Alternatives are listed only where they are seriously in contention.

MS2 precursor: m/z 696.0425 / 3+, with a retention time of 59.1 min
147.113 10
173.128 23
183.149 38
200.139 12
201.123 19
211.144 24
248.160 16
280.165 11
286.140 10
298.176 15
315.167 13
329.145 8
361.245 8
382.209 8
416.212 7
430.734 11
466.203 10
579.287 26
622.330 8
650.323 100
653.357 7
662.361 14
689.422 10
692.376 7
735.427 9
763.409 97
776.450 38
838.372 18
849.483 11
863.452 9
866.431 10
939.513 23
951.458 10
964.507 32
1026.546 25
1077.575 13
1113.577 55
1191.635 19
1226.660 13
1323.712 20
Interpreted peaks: 650.323: b7; 763.409: b8; 1113.577: y10; 183.149: internal LP-CO; 776.450: y7; 579.287: b6; 1026.546: y9; 211.144: internal LP; 173.128: internal LS-CO; 939.513: y8; 1323.712: y12; 201.123: internal LS; 248.160: y2; 298.176: internal PLS; 662.361: y12 2+; 1226.660: y11; 430.734: b9 2+; 280.165: internal PLS-H2O; 689.422: y6; 147.113: y1; 466.203: b5; 361.245: y3; 622.330: a7; 382.209: b8 2+; 653.357: y12-H2O 2+; 416.212: internal STNL
ID: GHEAALALPLSSYSTNLITK
Reliability: 99%
Alternative assignments: none
Modified residues: none; Molecular formula: C93H152N24O30; Precursor error: -2.4 ppm; Explained intensity: 78%; Bonds covered: 13 of 19

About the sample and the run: This one is from Maribacter sp. MAR_2009_72. The sample: strain: MAR_2009_72 (DSM 29384); material: cells; medium: HaHa_100V with 0.3 g/L casamino acids; treatment: galactose; dose: 2 g/L; time: harvest at OD600 0.25. Proteins were subjected to digestion with trypsin. Spectra were recorded on Q Exactive HF using HCD fragmentation.